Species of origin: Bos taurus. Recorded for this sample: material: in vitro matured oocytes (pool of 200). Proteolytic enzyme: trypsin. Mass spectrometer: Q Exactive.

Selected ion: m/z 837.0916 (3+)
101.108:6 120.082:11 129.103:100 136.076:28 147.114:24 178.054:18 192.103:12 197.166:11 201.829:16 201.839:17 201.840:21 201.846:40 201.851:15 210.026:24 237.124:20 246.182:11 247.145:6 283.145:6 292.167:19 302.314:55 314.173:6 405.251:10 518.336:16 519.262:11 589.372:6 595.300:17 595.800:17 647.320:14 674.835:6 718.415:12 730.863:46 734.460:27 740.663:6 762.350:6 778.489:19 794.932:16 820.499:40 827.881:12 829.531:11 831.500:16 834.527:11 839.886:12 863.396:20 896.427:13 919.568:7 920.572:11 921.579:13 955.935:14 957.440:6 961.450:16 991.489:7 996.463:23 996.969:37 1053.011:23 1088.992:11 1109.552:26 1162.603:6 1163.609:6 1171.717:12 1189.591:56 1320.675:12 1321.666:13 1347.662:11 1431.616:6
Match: KYLLAEISEDSAPTKTDQGPSMK 0.99
Theoretical neutral mass: 2508.2418 Da
Mass error: +4.5 ppm
Share of listed intensity explained: 49%
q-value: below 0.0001
Source protein: NACHT, LRR and PYD domains-containing protein 5 (NLRP5, Q647I9)
Protein positions: 97-119
Taxon: Bos taurus
Identified fragments: 147.114 (y_1); 519.262 (y_5); 647.320 (y_6); 762.350 (y_7); 863.396 (y_8); 991.489 (y_9); 1189.591 (y_11); 595.300 (y_11^2+); 1347.662 (y_13); 839.886 (y_16^2+); 896.427 (y_17^2+); 996.463 (y_19^2+); 1053.011 (y_20^2+); 1109.552 (y_21^2+); 292.167 (b_2); 405.251 (b_3); 518.336 (b_4); 589.372 (b_5); 718.415 (b_6); 831.500 (b_7); 1162.603 (b_10); 1320.675 (b_12); 129.103 (y_1-H2O); 101.108 (a_1); 314.173 (internal LAE); 136.076 (Y immonium); 595.800 (y_11^2+ iso1); 996.969 (y_19^2+ iso1); 1163.609 (b_10 iso1)